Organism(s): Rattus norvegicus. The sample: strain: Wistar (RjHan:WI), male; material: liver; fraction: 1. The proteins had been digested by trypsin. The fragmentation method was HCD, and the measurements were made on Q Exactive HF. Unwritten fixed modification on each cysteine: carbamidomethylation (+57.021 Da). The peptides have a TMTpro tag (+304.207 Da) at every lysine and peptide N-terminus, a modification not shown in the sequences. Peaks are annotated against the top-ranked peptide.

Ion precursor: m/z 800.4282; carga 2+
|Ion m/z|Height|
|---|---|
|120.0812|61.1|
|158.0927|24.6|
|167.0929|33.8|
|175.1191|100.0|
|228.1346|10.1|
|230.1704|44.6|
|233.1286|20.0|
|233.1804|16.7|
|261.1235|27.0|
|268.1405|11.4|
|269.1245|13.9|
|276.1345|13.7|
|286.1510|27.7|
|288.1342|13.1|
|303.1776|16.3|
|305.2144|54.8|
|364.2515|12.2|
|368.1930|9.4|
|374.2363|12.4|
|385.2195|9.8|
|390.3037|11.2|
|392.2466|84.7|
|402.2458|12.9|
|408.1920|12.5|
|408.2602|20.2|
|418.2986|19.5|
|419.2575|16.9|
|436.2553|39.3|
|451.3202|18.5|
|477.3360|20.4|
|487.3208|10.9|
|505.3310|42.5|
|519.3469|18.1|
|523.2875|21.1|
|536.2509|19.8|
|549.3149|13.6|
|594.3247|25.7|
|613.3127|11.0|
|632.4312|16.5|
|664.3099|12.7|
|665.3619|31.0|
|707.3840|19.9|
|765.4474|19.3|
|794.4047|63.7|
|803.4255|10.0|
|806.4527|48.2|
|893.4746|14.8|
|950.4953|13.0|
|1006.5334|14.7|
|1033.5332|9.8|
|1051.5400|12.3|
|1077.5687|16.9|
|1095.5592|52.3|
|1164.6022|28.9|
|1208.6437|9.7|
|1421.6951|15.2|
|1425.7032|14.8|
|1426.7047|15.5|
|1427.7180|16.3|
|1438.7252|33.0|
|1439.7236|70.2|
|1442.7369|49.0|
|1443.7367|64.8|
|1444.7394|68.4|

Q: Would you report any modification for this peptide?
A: No.

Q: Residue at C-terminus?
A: R, that is, arginine.

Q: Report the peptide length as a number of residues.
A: Peptide length = 12 residues.

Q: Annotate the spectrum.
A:
immonium F	120.0812
y1-NH3	158.0927
y1	175.1191
y2-NH3	286.1510
y2	303.1776
intact tag	305.2144
y3-NH3	385.2195
y3	402.2458
a1	408.2602
b1	436.2553
b2	523.2875
y4	549.3149
b3	594.3247
b4	665.3619
y6	707.3840
b5	794.4047
y7	806.4527
b6	893.4746
b7	950.4953
y9	1006.5334
b8-H2O	1033.5332
b8	1051.5400
y10	1077.5687
y11	1164.6022

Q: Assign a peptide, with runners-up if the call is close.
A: MSAAEVGTFVQR, secure, 99%

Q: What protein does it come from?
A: Enoyl Coenzyme A hydratase domain containing 2 (Predicted), isoform CRA_a (Echdc2, A6JYU2), residues 106 to 117.

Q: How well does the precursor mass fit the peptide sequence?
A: By calculation the m/z is 800.4278, which means an error of +0.5 ppm.

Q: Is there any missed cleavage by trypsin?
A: Zero.